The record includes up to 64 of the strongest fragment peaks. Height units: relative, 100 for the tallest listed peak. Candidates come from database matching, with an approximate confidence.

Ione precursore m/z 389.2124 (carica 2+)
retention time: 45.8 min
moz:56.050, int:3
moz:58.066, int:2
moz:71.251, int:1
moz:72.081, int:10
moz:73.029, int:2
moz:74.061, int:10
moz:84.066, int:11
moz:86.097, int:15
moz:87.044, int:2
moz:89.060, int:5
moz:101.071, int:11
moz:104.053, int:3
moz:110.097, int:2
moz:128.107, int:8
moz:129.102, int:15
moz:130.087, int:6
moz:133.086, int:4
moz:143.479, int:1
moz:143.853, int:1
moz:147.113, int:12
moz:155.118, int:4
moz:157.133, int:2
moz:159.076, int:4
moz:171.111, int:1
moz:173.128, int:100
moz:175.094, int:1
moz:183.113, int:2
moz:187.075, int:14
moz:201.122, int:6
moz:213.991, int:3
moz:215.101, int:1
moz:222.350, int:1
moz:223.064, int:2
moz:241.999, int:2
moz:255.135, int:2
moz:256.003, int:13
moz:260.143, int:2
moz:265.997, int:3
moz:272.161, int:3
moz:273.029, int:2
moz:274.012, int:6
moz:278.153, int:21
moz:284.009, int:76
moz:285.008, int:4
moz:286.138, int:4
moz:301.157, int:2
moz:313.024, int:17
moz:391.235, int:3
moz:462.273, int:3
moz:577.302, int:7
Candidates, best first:
1. TVDALMK | 99%
Modified residues: none; Elemental formula: C33H60N8O11S; Mass error: +0.0 ppm; Cleavages seen: 5 of 6; Protein match: Small ribosomal subunit protein uS10 (rpsJ, Q04MN7); Residues: 83-89; Taxon: Streptococcus pneumoniae
Explained peaks: 147.113 -> y1, 278.153 -> y2, 391.235 -> y3, 462.273 -> y4, 577.302 -> y5, 201.122 -> b2, 129.102 -> y1-H2O, 130.087 -> y1-NH3, 260.143 -> y2-H2O, 183.113 -> b2-H2O, 74.061 -> a1, 173.128 -> a2, 215.101 -> internal VD, 286.138 -> internal VDA, 72.081 -> immonium V, 86.097 -> immonium L/I, 104.053 -> immonium M

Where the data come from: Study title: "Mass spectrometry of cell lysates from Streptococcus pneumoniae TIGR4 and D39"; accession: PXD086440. Species in the dataset: Streptococcus pneumoniae TIGR4 and Streptococcus pneumoniae D39. Digestion was done with trypsin. Measurements were performed with Q Exactive HF as the instrument.